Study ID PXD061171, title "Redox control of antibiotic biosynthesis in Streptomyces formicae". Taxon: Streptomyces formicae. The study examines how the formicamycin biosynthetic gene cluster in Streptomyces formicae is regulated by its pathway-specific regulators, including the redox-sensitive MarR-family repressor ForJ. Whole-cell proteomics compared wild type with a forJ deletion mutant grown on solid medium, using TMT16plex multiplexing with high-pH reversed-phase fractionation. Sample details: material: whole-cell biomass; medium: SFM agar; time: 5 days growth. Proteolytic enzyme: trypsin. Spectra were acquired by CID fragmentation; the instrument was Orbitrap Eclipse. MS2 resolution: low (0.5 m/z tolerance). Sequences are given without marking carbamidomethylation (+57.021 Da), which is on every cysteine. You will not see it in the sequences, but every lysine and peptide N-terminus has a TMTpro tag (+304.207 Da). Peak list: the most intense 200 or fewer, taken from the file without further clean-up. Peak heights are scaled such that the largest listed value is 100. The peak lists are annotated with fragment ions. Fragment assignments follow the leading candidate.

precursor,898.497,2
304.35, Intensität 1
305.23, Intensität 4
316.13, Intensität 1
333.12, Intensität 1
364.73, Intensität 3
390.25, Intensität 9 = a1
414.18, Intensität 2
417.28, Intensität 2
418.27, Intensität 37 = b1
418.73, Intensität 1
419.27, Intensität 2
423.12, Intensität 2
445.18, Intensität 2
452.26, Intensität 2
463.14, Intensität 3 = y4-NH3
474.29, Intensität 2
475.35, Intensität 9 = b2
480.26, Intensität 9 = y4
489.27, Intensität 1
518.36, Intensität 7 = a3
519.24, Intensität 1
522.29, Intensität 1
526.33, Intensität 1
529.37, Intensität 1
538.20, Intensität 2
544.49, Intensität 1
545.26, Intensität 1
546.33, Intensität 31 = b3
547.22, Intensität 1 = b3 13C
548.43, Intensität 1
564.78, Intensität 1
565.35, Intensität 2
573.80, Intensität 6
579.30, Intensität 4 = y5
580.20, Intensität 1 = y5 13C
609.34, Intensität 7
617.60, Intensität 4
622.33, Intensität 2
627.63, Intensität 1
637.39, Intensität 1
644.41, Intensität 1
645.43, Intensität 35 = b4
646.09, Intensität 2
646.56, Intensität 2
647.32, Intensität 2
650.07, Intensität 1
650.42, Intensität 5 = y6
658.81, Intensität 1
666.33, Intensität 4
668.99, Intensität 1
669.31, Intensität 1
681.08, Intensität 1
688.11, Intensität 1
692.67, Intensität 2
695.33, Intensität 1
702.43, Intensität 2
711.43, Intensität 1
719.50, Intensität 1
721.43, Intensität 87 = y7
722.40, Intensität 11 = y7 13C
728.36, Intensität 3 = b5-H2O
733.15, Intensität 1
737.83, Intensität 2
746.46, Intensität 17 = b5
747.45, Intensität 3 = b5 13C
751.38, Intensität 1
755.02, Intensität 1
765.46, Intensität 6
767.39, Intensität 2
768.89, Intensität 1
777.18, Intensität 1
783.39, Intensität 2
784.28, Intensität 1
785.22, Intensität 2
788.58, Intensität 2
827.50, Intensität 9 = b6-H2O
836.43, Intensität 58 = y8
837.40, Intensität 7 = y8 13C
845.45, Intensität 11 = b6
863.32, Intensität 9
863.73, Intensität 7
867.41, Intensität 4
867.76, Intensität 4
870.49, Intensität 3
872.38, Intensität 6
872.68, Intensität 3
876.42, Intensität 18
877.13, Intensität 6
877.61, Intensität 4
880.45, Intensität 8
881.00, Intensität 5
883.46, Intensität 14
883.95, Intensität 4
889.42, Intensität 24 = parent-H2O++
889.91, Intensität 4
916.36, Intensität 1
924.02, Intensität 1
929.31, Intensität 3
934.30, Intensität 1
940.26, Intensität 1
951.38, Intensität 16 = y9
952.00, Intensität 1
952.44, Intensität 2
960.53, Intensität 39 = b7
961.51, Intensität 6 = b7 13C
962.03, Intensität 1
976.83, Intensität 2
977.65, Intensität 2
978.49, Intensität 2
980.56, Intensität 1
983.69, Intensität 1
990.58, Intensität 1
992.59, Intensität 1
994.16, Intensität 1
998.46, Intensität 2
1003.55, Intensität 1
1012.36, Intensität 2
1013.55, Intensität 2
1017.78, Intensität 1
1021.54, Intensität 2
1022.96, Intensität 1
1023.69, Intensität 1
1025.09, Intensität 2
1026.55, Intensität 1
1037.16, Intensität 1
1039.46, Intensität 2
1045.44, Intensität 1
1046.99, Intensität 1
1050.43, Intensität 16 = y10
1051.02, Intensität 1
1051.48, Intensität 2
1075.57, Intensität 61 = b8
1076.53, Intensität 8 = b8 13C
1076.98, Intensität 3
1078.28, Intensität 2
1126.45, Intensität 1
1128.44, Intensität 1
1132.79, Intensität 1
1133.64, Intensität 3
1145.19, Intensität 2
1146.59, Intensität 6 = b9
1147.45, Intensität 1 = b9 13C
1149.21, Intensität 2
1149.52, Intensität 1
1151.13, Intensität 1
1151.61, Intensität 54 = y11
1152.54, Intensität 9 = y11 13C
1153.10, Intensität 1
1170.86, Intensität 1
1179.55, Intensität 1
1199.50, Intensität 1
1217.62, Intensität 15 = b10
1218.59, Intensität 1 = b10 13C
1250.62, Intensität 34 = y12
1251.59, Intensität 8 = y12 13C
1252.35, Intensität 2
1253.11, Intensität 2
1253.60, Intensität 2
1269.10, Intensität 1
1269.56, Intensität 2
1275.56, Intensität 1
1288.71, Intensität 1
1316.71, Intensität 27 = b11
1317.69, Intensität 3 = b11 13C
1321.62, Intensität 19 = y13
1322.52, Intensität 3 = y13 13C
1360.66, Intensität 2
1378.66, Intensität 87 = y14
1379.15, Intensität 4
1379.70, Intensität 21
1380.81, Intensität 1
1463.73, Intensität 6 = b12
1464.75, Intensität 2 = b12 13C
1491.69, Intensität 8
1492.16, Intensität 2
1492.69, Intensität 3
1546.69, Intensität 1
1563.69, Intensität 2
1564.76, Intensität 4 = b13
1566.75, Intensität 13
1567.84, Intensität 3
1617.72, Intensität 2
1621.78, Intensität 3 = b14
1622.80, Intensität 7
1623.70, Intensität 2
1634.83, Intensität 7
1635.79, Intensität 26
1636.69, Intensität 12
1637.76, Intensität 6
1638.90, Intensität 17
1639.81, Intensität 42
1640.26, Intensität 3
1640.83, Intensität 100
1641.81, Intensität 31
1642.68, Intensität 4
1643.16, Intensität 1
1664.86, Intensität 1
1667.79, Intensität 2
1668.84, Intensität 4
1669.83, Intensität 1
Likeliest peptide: LGAVTVDDAAVFTGR
Probability: 0.99
PTMs: only the fixed ones
Chemical formula: C73[13C]7H131N19[15N]2O25
Calculated monoisotopic mass: 1794.9801 Da
Cleavages seen: 14 of 14
Source protein: Oxidoreductase (KY5_6929, A0A291QK96)
Residues: 259-273
Taxon: Streptomyces formicae
Neutral mass: 1794.979 Da